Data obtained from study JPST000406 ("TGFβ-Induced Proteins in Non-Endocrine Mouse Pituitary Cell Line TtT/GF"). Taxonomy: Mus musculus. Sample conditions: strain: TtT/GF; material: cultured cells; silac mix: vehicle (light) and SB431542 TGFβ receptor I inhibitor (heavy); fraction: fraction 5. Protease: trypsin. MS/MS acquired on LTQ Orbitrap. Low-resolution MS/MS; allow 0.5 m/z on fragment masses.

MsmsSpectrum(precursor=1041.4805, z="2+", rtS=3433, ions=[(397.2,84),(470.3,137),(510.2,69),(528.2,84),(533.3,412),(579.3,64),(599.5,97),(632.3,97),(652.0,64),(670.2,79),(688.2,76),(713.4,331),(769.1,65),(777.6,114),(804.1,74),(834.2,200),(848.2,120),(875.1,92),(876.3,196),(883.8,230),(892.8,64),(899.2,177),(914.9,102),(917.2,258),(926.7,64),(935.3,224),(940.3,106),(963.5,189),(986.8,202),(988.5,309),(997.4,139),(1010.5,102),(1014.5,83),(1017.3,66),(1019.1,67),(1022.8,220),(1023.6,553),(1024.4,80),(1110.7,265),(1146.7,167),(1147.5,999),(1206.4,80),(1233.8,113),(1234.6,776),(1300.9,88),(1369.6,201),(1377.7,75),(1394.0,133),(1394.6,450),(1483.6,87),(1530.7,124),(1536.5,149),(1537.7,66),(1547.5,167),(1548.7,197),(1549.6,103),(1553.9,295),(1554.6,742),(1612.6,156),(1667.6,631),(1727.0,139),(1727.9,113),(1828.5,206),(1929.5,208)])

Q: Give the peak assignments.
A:
- y4, 470.3
- y5, 599.5
- y6, 713.4
- y7, 876.3
- y8, 963.5
- y10, 1147.5
- y11, 1234.6
- y12, 1394.6
- y13, 1554.6
- y14, 1667.6
- y14^2, 834.2
- y15^2, 883.8
- y16^2, 940.3
- b5, 528.2
- b6, 688.2
- b7, 848.2
- b8, 935.3
- b11, 1206.4
- b12, 1369.6
- b13, 1483.6
- b14, 1612.6
- y12-NH3, 1377.7
- y13-H2O, 1536.5
- y13-H2O^2, 769.1
- y15-H2O^2, 875.1
- b4-H2O, 397.2
- b5-H2O, 510.2
- b6-H2O, 670.2
- b8-H2O, 917.2
- b9-H2O, 1014.5
- y13-H2O 13C, 1537.7

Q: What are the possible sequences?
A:
1) TTIVIC[Carbamidomethyl]C[Carbamidomethyl]SPSSYNESETK[Label:13C(6)], probability 99%

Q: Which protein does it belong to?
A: Kinesin-1 heavy chain (Kif5b, Q61768), residues 296 to 313.

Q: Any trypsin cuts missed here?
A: None were missed.

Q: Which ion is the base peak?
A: You are looking at y10 at m/z 1147.5, which corresponds to the last 10 residues (PSSYNESETK), charge 1+.